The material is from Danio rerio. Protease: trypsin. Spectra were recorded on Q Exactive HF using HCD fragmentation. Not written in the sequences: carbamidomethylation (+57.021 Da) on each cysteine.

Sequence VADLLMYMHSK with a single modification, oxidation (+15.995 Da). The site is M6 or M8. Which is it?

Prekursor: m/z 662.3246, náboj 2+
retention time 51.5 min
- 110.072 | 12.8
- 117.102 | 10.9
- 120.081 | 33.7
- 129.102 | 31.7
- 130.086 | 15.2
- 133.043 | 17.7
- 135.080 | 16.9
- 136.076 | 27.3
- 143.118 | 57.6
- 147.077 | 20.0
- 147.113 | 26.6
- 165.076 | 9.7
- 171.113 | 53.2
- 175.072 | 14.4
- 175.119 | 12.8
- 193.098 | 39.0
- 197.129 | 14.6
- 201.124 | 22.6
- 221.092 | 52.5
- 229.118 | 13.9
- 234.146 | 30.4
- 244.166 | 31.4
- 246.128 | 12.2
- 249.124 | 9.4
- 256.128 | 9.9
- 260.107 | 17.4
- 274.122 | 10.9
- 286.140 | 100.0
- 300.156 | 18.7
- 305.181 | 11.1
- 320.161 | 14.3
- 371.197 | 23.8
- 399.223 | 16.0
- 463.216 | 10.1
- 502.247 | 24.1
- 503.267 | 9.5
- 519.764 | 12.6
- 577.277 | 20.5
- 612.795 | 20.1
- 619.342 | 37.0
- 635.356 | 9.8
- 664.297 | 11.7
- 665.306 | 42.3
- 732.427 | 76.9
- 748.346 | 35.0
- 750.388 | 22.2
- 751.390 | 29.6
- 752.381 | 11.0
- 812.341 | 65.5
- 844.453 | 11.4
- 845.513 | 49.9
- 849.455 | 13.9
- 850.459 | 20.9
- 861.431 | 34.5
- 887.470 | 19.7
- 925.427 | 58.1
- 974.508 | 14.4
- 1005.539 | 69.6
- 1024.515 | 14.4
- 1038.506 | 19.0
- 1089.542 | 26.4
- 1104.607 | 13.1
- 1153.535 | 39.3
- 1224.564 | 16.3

Ion evidence (y4 at 502.247 and y5 at 665.306) fits M6, not M8. M6 bears the modification, and the peptide is VADLLM(ox)YMHSK.

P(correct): 99%
Assigned peaks: 110.072: immonium H | 129.102: y1-18 | 130.086: y1-17 | 136.076: immonium Y | 143.118: a2 | 147.113: y1 | 171.113: b2 | 201.124: internal DL-28 | 229.118: internal DL | 234.146: y2 | 286.140: b3 | 300.156: internal ADL | 371.197: y3 | 399.223: b4 | 463.216: y7(2+) | 502.247: y4 | 519.764: y8(2+) | 577.277: y9(2+) | 612.795: y10(2+) | 665.306: y5 | 748.346: y6-64 | 812.341: y6 | 861.431: y7-64 | 925.427: y7 | 974.508: y8-64 | 1038.506: y8 | 1089.542: y9-64 | 1153.535: y9 | 1224.564: y10
Probable co-eluting peptide: GYVCIITNVASK (2+), giving 221.092: b2 | 305.181: y3 | 320.161: b3 | 619.342: y6 | 732.427: y7 | 845.513: y8 | 1005.539: y9 | 1104.607: y10